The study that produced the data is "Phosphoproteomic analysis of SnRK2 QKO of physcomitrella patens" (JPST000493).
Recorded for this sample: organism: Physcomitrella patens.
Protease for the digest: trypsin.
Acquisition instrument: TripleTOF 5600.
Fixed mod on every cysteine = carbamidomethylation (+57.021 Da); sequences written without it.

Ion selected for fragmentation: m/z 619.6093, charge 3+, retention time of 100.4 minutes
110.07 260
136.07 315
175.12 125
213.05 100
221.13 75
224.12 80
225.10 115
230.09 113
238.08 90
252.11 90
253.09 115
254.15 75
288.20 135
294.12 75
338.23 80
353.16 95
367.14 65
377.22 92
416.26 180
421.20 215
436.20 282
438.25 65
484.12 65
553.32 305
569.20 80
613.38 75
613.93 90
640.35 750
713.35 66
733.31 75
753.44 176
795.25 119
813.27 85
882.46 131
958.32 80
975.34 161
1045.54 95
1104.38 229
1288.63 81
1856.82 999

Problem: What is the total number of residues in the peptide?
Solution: Its length is 15 residues.

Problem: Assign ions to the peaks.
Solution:
640.35: y5
553.32: y4
110.07: Imm-H
1104.38: b9
416.26: y3
753.44: y6
975.34: b8
288.20: y2
882.46: y7
175.12: y1
795.25: b7-17
213.05: b2-17
1045.54: y8
377.22: y6^2
613.93: precursor-17^3
1288.63: y10
569.20: b5
958.32: b8-17
713.35: y11^2

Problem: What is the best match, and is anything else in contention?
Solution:
* DNSDHNEYEISHQLR, probability 99%